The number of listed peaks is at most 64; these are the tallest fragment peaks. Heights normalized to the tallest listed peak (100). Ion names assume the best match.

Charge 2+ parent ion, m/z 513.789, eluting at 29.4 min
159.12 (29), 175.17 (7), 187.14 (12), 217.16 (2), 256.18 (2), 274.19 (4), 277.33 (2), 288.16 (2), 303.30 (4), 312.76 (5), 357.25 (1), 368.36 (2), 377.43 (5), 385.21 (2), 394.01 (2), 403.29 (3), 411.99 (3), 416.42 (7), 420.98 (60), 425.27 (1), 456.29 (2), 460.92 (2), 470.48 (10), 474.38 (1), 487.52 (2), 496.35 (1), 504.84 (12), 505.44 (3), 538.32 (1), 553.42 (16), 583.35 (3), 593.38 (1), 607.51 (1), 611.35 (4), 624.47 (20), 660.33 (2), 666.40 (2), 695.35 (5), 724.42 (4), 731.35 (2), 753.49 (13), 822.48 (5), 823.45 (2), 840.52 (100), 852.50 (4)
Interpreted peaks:
- 175.17: y1
- 303.30: y2
- 416.42: y3
- 553.42: y4
- 277.33: y4++
- 624.47: y5
- 312.76: y5++
- 753.49: y6
- 377.43: y6++
- 840.52: y7
- 420.98: y7++
- 470.48: y8++
- 187.14: b2
- 274.19: b3
- 403.29: b4
- 611.35: b6
- 724.42: b7
- 852.50: b8
- 822.48: y7-H2O
- 256.18: b3-H2O
- 385.21: b4-H2O
- 456.29: b5-H2O
- 159.12: a2
- 583.35: a6
- 504.84: prec-H2O++
Peptide call: SVSEAHLKR [99%]
Molecular formula: C43H75N15O14
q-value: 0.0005
Protein: Glial fibrillary acidic protein (GFAP, A0A6J0U1G0)
Position in protein: 412-420
Taxon: Pogona vitticeps

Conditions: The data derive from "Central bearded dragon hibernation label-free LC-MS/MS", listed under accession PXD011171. Derived from Pogona vitticeps. Proteolytic enzyme: trypsin. Analysis was carried out on Orbitrap Fusion Lumos. MS2 resolution: low (0.5 m/z tolerance).